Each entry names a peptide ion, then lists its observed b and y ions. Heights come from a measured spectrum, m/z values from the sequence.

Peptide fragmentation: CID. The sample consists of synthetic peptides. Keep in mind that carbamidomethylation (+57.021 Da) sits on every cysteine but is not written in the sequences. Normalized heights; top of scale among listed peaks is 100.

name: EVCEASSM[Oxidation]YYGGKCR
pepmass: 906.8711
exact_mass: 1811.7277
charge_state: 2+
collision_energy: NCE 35
 ProductMz      Abund assignment
--------------------------------
  335.1496         14        y2+
  389.1489          6        b3+
  452.2107          3       y7++
  463.2446          8        y3+
  518.1915          7        b4+
  520.2661         17        y4+
  569.2444          2       y9++
  577.2875         70        y5+
  589.2286          9        b5+
  612.7604          5      y10++
  648.2790         24      y11++
  676.2607          7        b6+
  712.8003         11      y12++
  739.8000          1      b13++
  740.3508         63        y6+
  763.2927          4        b7+
  792.8156        100      y13++
  819.8153          2      b14++
  842.3499         38      y14++
  903.4141          1        y7+
  910.3281          1        b8+
 1050.4496         21        y8+
 1073.3915         33        b9+
 1137.4816         49        y9+
 1224.5135         83       y10+
 1236.4547          8       b10+
 1293.4762          3       b11+
 1295.5507         37       y11+
 1350.4977          2       b12+
 1424.5933         17       y12+
 1478.5927          4       b13+
 1584.6239          7       y13+
 1638.6233          6       b14+
 1683.6924          1       y14+

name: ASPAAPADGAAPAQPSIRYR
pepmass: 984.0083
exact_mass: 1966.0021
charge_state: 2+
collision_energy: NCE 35
 ProductMz      Abund assignment
--------------------------------
  327.1663          1        b4+
  338.1823          1        y2+
  398.2034          3        b5+
  494.2834          1        y3+
  495.2562          1        b6+
  566.2933          1        b7+
  607.3674          1        y4+
  615.3411          2      y11++
  643.8518        100      y12++
  681.3203          4        b8+
  694.3995          1        y5+
  736.8839          1      y14++
  738.3417          1        b9+
  785.4102         11      y15++
  791.4523         11        y6+
  809.3788          2       b10+
  815.4208          1      b18++
  856.4474          3      y17++
  880.4159          2       b11+
  904.9738         15      y18++
  919.5108          2        y7+
  948.4897          3      y19++
  977.4687          1       b12+
  990.5479          1        y8+
 1048.5059          1       b13+
 1087.6007          7        y9+
 1158.6378          3       y10+
 1176.5643          2       b14+
 1229.6749          2       y11+
 1273.6172          1       b15+
 1286.6964         23       y12+
 1401.7234          1       y13+
 1472.7605          1       y14+
 1473.7333          1       b17+
 1569.8132          1       y15+
 1629.8344          1       b18+
 1640.8503          1       y16+
 1792.8977          2       b19+
 1808.9402          1       y18+

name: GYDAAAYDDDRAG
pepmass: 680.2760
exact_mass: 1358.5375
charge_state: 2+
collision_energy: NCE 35
 ProductMz      Abund assignment
--------------------------------
  221.0921          3        b2+
  303.1775          3        y3+
  324.6328          1       y6++
  336.1190         13        b3+
  406.1645          1       y7++
  407.1561         12        b4+
  418.2045          5        y4+
  441.6830          1       y8++
  477.2016          1       y9++
  478.1932         28        b5+
  512.7202          2      y10++
  533.2314         12        y5+
  549.2303         39        b6+
  570.2336          4      y11++
  607.2415         37      b11++
  642.7600         41      b12++
  648.2584         53        y6+
  651.7653          1      y12++
  712.2937         26        b7+
  811.3217        100        y7+
  827.3206          5        b8+
  882.3588         95        y8+
  942.3476          3        b9+
  953.3959         30        y9+
 1024.4330         10       y10+
 1057.3745          3       b10+
 1139.4600          6       y11+
 1213.4756          6       b11+
 1284.5127          1       b12+

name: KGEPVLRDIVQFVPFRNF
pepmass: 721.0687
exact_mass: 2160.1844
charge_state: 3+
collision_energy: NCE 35
 ProductMz      Abund assignment
--------------------------------
  280.1292          1        y2+
  292.1530          1       y4++
  315.1663          5        b3+
  340.6794          6       y5++
  390.7400          1       b7++
  412.2191          1        b4+
  436.2303          2        y3+
  448.2534          7       b8++
  504.7955          3       b9++
  511.2875          1        b5+
  554.3297         10      b10++
  577.3113          1       y9++
  583.2987          4        y4+
  618.3589         15      b11++
  624.3715          6        b6+
  633.8533          2      y10++
  680.3515         85        y5+
  691.8932         27      b12++
  741.4274         43      b13++
  769.4174          5      y12++
  779.4199         16        y6+
  780.4727          5        b7+
  825.9594          2      y13++
  863.4880          1      b15++
  895.4996          3        b8+
  924.0200        100      y15++
  926.4883         18        y7+
  941.5385          3      b16++
  988.5413         11      y16++
  998.5600         10      b17++
 1008.5837          6        b9+
 1017.0520         89      y17++
 1054.5469          7        y8+
 1107.6521          7       b10+
 1153.6152          2        y9+
 1235.7107          1       b11+
 1266.6993          2       y10+
 1381.7263          1       y11+
 1382.7791          1       b12+
 1481.8475          1       b13+

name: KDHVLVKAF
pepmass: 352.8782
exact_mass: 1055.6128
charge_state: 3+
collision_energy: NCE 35
 ProductMz      Abund assignment
--------------------------------
  122.5682          1       b2++
  166.0863         14        y1+
  183.1128          1       y3++
  191.0977          3       b3++
  237.1234          5        y2+
  240.6319         12       b4++
  244.1292          1        b2+
  289.1891         47       y5++
  297.1739         31       b5++
  338.7232         36       y6++
  346.7081          7       b6++
  365.2183         13        y3+
  381.1881         39        b3+
  407.2527          3       y7++
  410.7556          6       b7++
  446.2742         20       b8++
  464.2867        100        y4+
  480.2565         15        b4+
  577.3708         46        y5+
  593.3406          1        b5+
  676.4392          3        y6+
  692.4090          2        b6+
  820.5040          1        b7+

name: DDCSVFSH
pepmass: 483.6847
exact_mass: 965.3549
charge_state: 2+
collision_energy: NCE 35
 ProductMz      Abund assignment
--------------------------------
  156.0768         12        y1+
  231.0612         26        b2+
  243.1088         16        y2+
  245.1264          1       y4++
  288.6425          1       y5++
  368.6578         83       y6++
  390.1772        100        y3+
  391.0918         62        b3+
  426.1713         13       y7++
  478.1238          3        b4+
  489.2456         11        y4+
  576.2776         91        y5+
  577.1923         46        b5+
  724.2607          8        b6+
  736.3083         65        y6+
  811.2927          4        b7+
  851.3352          1        y7+

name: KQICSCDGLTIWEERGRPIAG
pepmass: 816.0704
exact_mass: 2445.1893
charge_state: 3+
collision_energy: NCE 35
 ProductMz      Abund assignment
--------------------------------
  257.1608          1        b2+
  285.6715          4       y6++
  309.1574          1       b5++
  357.2133          4        y4+
  363.7221          3       y7++
  370.2449          7        b3+
  389.1727          1       b6++
  428.2434          4       y8++
  475.1969          5       b8++
  513.3143          6        y5+
  530.2755          5        b4+
  570.3358          6        y6+
  582.2628          7      b10++
  585.8044          6      y10++
  617.3076          3        b5+
  642.3464         11      y11++
  692.8702         17      y12++
  726.4370          6        y7+
  749.4122          3      y13++
  777.9230         90      y14++
  796.3658          2      b13++
  835.4365         11      y15++
  855.4796          3        y8+
  860.8871          2      b14++
  892.3652         11        b7+
  915.4518         18      y16++
  938.9377          3      b15++
  949.3866          3        b8+
  958.9678         34      y17++
  967.4484          3      b16++
  984.5221          4        y9+
 1038.9832         77      y18++
 1045.4989          7      b17++
 1094.0253          2      b18++
 1095.5251        100      y19++
 1159.5544         55      y20++
 1163.5183          2       b10+
 1170.6014          1       y10+
 1276.6024          2       b11+
 1283.6855          1       y11+
 1384.7332          1       y12+
 1462.6818          1       b12+
 1554.8387          1       y14+
 1591.7244          1       b13+
 1720.7670          1       b14+
 1876.8680          1       b15+